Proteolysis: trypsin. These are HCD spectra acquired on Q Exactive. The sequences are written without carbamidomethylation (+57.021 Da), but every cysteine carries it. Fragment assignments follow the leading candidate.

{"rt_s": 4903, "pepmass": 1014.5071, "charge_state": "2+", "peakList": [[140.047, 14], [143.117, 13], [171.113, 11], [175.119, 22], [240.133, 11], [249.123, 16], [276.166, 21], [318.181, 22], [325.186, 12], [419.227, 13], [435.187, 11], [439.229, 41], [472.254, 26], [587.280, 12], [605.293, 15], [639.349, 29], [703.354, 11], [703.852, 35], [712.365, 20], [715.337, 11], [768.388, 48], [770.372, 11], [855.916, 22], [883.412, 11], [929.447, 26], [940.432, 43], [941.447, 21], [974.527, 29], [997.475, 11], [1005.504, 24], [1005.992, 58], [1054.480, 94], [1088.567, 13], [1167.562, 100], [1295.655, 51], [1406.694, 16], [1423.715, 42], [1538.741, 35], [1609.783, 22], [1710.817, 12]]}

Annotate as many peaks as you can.
mz,ion
175.119,y1 +R
276.166,y2 +T
439.229,y3 +Y
639.349,y5 +SI
768.388,y6 +E
883.412,y7 +D
940.432,y8 +G
1054.480,y9 +N
1167.562,y10 +L
1295.655,y11 +K
1423.715,y12 +Q
712.365,y12²⁺
1538.741,y13 +D
1609.783,y14 +A
1710.817,y15 +T
855.916,y15²⁺
929.447,y16²⁺ +F
171.113,b2 +GL
318.181,b3 +F
419.227,b4 +T
605.293,b6 +AD
974.527,b9 +QKL
1088.567,b10 +N
1406.694,y12-NH3
703.354,y12-H2O²⁺
703.852,y12-NH3²⁺
472.254,b5-H2O
587.280,b6-H2O
715.337,b7-H2O
143.117,a2
1005.504,precursor-H2O²⁺
1005.992,precursor-NH3²⁺
249.123,int(FT)
435.187,int(FTAD)

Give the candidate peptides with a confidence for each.
GLFTADQKLNGDESIYTR (prob. 99%)

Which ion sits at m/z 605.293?
m/z 605.293, ion b6, the first 6 residues (GLFTAD), charge 1+.

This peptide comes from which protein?
Protein DD3-3 (NEMVEDRAFT_v1g237252, A7SGR6), residues 189 to 206.

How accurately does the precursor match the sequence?
Theory gives m/z 1014.5053; the error is then +1.8 ppm.

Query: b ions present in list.
b2, b3, b4, b6, b9 and b10.